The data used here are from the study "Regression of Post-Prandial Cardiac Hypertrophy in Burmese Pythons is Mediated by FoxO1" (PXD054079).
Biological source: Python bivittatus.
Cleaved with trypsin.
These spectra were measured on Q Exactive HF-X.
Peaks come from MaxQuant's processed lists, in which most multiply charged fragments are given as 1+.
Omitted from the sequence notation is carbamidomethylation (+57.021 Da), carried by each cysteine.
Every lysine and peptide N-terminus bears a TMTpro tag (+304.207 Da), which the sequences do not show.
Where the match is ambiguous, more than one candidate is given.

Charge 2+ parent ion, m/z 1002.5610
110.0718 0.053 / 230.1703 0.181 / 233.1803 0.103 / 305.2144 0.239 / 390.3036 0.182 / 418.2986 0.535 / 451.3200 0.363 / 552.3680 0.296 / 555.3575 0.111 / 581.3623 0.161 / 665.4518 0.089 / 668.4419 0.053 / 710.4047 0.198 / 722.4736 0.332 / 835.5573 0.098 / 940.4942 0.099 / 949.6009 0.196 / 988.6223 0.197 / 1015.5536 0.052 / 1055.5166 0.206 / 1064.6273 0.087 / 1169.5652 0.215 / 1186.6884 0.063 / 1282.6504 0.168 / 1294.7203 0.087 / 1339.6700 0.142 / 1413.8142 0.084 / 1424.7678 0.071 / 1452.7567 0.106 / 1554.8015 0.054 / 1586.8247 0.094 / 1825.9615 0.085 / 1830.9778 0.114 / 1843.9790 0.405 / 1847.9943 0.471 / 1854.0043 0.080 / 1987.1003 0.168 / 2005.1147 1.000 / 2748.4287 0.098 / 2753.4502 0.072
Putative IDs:
1) LYETEDNLGLTK (0.99)
Modified residues: only the fixed ones
Formula: C77[13C]14H148N16[15N]4O29
Monoisotopic mass: 2003.1072 Da
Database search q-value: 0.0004
From protein: Tetraspanin (LOC103048948, A0A9F2R3R9)
Neutral mass: 2003.107 Da
Residues the ladder does not order: T4-E5
Peaks accounted for: intact tag (305.21); a1+ (390.30); b1+ (418.30); y1+ (451.32); y2+ (552.37); b2+ (581.36); y3+ (665.45); b3+ (710.40); y4+ (722.47); y5+ (835.56); b5+ (940.49); y6+ (949.60); b6+ (1055.52); y7+ (1064.63); b7+ (1169.57); b8+ (1282.65); y9+ (1294.72); b9+ (1339.67); a10+ (1424.77); b10+ (1452.76); y11+ (1586.82)